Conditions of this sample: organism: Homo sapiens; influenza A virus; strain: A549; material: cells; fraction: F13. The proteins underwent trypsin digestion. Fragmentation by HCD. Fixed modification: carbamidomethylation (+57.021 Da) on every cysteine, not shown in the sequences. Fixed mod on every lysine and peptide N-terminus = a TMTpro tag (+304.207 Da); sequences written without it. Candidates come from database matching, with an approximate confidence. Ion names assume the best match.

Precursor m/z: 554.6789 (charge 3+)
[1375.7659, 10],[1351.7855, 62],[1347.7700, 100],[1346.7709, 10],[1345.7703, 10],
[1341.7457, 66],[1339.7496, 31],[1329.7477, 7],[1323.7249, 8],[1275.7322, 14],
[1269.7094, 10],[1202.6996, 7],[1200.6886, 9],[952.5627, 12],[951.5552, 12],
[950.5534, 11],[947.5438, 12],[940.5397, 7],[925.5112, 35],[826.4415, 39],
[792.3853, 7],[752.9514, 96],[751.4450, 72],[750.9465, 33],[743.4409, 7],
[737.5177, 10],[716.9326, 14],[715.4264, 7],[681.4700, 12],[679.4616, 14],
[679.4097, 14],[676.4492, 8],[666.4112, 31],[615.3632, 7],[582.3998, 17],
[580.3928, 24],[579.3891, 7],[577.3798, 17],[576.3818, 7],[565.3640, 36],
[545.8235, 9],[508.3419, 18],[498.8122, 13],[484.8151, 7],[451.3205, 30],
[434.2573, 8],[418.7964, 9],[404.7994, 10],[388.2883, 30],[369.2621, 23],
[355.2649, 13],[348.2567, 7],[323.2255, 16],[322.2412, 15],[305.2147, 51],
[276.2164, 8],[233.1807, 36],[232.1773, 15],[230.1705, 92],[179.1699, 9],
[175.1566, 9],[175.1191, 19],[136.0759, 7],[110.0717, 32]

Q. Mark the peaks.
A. y1 +K at 451.3205; y2 +G at 508.3419; y3 +G at 565.3640; y4 +T at 666.4112; y5 +C at 826.4415; y6 +V at 925.5112; b1 +K at 737.5177; b1(2+) at 369.2621; b2(2+) +V at 418.7964; b3(2+) +C at 498.8122; intact tag at 305.2147

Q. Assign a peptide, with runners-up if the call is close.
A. KVCTGGK [confident]